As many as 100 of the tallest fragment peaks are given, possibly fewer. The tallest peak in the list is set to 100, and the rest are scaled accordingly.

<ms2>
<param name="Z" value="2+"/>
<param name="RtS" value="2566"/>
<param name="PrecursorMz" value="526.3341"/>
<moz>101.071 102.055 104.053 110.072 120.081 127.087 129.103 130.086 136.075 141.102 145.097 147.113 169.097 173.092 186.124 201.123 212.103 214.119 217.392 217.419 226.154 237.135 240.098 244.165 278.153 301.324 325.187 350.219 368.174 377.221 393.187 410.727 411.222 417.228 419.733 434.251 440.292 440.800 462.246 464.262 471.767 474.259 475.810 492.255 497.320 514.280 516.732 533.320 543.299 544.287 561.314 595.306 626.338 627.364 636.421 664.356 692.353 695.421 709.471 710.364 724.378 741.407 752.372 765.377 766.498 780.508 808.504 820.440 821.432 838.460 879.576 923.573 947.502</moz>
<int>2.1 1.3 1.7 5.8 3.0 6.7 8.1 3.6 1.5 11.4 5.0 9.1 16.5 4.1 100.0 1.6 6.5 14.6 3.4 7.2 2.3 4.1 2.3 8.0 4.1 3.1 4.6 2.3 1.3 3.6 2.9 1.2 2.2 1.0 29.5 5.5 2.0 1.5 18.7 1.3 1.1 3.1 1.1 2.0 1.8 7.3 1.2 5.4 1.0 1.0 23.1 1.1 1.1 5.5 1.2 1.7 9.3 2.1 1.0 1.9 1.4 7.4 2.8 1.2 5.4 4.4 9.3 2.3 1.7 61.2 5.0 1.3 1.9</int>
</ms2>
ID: TALGPRVLPK
Match confidence: probable
Modified residues: none
Theoretical neutral mass: 1050.6550 Da
Bonds covered: 7 of 9
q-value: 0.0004
Taxon: Mus musculus
Observed mass: 1050.654 Da
Stretches of unproven order: P5-V7
Assigned peaks:
y1 147.113
y2 244.165
y6 709.471
y7 766.498
y8 879.576
y8(2+) 440.292
y9(2+) 475.810
b2 173.092
b7 695.421
b8 808.504
y1-H2O 129.103
y1-NH3 130.086
y2-H2O 226.154
b4-H2O 325.187
a2 145.097
a8 780.508
Likely co-fragmented peptide: NVPNLHVMK (2+), giving b2 214.119, y2 278.153, y3 377.221, y4 514.280, y5 627.364, y6 741.407, y7 838.460

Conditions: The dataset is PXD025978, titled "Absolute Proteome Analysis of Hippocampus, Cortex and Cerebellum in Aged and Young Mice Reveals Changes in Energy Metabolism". Organism: Mus musculus. Conditions of this sample: strain: C57BL/10J; extract: SDS lysate, MED FASP LysC and trypsin digest. Proteolysis was carried out with trypsin. Spectra were recorded on Q Exactive HF using HCD fragmentation.